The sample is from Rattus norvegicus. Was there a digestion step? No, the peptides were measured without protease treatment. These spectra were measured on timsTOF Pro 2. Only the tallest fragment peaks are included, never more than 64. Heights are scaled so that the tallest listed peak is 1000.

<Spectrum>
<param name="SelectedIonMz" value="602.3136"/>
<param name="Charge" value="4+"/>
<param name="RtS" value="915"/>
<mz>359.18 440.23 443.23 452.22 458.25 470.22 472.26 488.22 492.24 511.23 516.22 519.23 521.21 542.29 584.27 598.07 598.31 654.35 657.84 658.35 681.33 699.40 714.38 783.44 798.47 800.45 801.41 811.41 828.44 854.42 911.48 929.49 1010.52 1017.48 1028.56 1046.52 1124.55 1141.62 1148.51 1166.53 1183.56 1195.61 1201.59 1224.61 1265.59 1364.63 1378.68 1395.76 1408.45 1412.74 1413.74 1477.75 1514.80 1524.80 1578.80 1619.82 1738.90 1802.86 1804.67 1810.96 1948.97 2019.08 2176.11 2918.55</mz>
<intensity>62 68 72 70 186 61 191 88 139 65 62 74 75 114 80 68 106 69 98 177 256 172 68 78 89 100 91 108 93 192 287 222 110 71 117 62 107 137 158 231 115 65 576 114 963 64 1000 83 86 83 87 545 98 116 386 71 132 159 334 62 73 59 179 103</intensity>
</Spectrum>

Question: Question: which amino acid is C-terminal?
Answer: Histidine, H.

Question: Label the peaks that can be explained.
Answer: [(516.22, "y4"), (1166.53, "y9"), (1265.59, "y10 +V"), (1378.68, "y11 +L"), (1477.75, "y12 +V"), (1578.80, "y13 +T"), (854.42, "y14(2+) +E"), (1948.97, "y16 +LQ"), (2176.11, "y18 +KV"), (359.18, "b3 +TEK"), (458.25, "b4 +V"), (699.40, "b6 +LQ"), (828.44, "b7 +E"), (929.49, "b8 +T"), (1028.56, "b9 +V"), (1141.62, "b10 +L"), (452.22, "y4-64"), (1148.51, "y9-18"), (1201.59, "y10-64"), (681.33, "y11-17(2+)"), (1413.74, "y12-64"), (1514.80, "y13-64"), (811.41, "b7-17"), (911.48, "b8-18"), (1010.52, "b9-18"), (800.45, "a7"), (598.07, "p-17(4+)"), (598.31, "p-17(4+)+i")]

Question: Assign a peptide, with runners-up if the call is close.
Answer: TEKVLQETVLVEERHVM[Oxidation]NVH
ID confidence: 99%
Other candidates: none close